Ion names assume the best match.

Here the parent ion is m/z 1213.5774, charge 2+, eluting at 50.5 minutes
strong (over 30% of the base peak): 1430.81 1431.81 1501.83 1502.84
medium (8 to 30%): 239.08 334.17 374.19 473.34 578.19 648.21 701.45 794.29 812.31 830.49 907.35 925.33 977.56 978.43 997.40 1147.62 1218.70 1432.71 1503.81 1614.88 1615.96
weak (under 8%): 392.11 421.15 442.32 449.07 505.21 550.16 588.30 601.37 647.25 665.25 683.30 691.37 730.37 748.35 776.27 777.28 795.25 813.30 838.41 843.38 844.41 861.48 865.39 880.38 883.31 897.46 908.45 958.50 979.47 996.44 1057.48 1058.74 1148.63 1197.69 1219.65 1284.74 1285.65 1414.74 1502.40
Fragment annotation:
374.19 y3
473.34 y4
588.30 y5
701.45 y6
830.49 y7
977.56 y8
1147.62 y10
1218.70 y11
1430.81 y13
1501.83 y14
1614.88 y15
421.15 b4
683.30 b6
812.31 b7
925.33 b8
996.44 b9
550.16 b5-H2O
665.25 b6-H2O
794.29 b7-H2O
907.35 b8-H2O
978.43 b9-H2O
897.46 a8
813.30 b7 M+1
908.45 b8-H2O M+1
979.47 b9-H2O M+1
1148.63 y10 M+1
1219.65 y11 M+1
1431.81 y13 M+1
1615.96 y15 M+1
Best match: SFGEM(+15.99)DEIAPDAGIFELDVNIK
Confidence in the match: confident
Modified residues: oxidation on M5
Molecular formula: C107H164N24O38S
Monoisotopic mass: 2425.1359 Da
Precursor mass error: +1.8 ppm
Intensity explained: 64%
Bonds covered: 13 of 21
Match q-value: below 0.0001
Source protein: Uncharacterized protein (Nmar_1547, A9A4Y9)
Residues: 1135-1156

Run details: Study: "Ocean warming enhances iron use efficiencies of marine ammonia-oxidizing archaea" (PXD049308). Derived from Nitrosopumilus maritimus SCM1. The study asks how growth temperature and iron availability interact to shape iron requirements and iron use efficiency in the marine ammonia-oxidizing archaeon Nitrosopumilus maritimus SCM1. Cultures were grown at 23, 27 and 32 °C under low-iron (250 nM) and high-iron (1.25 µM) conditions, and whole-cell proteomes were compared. Sample conditions: strain: SCM1; material: whole cells; medium: trace metal clean medium with 1 mM ammonia. The digestion used trypsin. The instrument used was Orbitrap Fusion. Fragment masses are of low resolution, good to about 0.5 m/z.